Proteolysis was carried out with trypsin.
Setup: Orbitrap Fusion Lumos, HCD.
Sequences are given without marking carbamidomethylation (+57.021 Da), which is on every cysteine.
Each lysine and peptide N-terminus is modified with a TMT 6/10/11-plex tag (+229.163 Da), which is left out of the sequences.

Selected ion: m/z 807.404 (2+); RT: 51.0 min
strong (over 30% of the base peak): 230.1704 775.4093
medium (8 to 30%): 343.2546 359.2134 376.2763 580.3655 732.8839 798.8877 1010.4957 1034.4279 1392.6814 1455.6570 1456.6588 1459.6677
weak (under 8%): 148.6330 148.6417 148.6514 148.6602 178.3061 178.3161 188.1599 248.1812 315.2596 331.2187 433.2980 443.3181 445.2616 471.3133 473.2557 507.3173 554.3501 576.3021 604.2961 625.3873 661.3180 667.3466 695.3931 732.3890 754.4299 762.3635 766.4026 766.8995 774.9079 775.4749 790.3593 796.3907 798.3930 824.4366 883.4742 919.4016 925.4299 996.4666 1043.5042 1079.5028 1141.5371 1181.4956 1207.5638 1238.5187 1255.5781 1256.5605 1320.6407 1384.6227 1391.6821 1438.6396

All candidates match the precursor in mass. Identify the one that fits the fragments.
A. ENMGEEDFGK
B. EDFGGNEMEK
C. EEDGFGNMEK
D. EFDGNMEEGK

Select A (ENMGEEDFGK). Matches among the b and y ions: 17 for A, 4 for B, 4 for C and 6 for D.

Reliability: 0.90
Annotation:
m/z 230.1704: whole tag
m/z 331.2187: a1
m/z 359.2134: b1
m/z 376.2763: y1
m/z 433.2980: y2
m/z 445.2616: a2
m/z 473.2557: b2
m/z 576.3021: a3
m/z 580.3655: y3
m/z 604.2961: b3
m/z 661.3180: b4
m/z 695.3931: y4
m/z 762.3635: a5
m/z 790.3593: b5
m/z 798.3930: p-H2O^2+
m/z 798.8877: p-NH3^2+
m/z 824.4366: y5
m/z 919.4016: b6
m/z 1010.4957: y7
m/z 1034.4279: b7
m/z 1141.5371: y8
m/z 1181.4956: b8
m/z 1238.5187: b9
m/z 1255.5781: y9